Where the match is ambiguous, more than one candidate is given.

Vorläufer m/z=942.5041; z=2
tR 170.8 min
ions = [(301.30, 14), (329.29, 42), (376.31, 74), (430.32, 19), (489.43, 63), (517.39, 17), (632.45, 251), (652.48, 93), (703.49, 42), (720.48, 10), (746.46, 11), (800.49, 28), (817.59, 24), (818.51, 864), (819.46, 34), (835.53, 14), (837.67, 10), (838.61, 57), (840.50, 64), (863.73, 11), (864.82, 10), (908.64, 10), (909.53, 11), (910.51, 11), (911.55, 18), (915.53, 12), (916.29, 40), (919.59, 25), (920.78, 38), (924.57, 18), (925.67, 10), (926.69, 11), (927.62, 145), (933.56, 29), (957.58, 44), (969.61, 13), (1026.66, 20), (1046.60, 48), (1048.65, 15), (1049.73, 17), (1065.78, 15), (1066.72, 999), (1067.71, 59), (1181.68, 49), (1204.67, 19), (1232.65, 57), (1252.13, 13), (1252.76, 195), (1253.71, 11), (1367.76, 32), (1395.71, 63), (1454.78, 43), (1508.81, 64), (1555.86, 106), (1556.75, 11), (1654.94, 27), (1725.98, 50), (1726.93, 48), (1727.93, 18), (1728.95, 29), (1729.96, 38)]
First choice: [TMT6plex]-VTSDADPMWYLK[TMT6plex] (prob. 0.99)
PTMs: a TMT 6/10/11-plex tag on the N-terminus and a TMT 6/10/11-plex tag on K12
Calculated mass: 1882.9905 Da
Error: +1.7 ppm
From protein: DNA-directed RNA polymerase III subunit RPC2 (POLR3B, Q9NW08)
Measured neutral mass: 1882.994 Da
Residues whose order the peaks leave open: none
Identified fragments: 376.31 y1, 652.48 y3, 838.61 y4, 969.61 y5, 1066.72 y6, 1181.68 y7, 1252.76 y8, 1454.78 y10, 1555.86 y11, 329.29 b1, 430.32 b2, 517.39 b3, 632.45 b4, 703.49 b5, 818.51 b6, 915.53 b7, 1046.60 b8, 1232.65 b9, 1395.71 b10, 1508.81 b11, 800.49 b6-18, 301.30 a1, 933.56 parent-18^2+, 819.46 b6 isotope, 1067.71 y6 isotope, 1253.71 y8 isotope, 1556.75 y11 isotope

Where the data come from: Organism of origin: Homo sapiens. Recorded for this sample: run type: fraction series; strain: Jurkat; material: cells; health: T-cell acute lymphoblastic leukemia cell line; time: 4 hours; tmt channels: vehicle (DMSO) x3, ALV1 1 µM, ALV2 1 µM; fraction: 15. Digestion protease: trypsin. Acquisition: CID on Orbitrap Fusion Lumos. MS2 resolution: low (0.5 m/z tolerance).